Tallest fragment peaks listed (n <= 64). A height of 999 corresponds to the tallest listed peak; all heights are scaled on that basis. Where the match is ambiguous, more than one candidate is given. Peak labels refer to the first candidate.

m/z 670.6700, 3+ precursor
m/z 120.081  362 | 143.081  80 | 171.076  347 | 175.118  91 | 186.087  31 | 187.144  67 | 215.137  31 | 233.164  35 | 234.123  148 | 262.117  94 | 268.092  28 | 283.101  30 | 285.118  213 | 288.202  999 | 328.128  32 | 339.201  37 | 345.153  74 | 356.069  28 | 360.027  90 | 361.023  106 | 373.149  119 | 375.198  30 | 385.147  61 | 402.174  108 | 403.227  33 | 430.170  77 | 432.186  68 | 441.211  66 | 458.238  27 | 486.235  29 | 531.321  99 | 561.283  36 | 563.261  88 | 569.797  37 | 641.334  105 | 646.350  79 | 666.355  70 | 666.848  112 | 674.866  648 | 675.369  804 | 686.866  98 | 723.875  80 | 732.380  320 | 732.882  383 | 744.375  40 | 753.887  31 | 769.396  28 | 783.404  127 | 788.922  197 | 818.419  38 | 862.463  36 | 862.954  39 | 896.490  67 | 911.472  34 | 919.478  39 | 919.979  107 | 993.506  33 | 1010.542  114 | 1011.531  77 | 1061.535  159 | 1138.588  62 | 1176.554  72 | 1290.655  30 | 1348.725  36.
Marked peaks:
175.118: y1
288.202: y2
403.227: y3
531.321: y4
646.350: y5
783.404: y6
896.490: y7
1010.542: y8
1138.588: y9
569.797: y9++
1348.725: y11
674.866: y11++
732.380: y12++
788.922: y13++
862.463: y14++
993.506: y8-NH3
561.283: y9-NH3++
666.355: y11-NH3++
339.201: PLQ internal
120.081: imm(F)
675.369: y11++ 13C
732.882: y12++ 13C
Sequence: (carb)-QN(deam)FIDPLQNLHDKDLR [65%]; alternatively (carb)-Q(deam)NFIDPLQNLHDKDLR [30%]
Too few site-determining ions to place the modification firmly.
Neutral mass: 2008.988 Da

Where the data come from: Sample: Homo sapiens. Proteins were subjected to digestion with trypsin. The peptide ions were fragmented by HCD.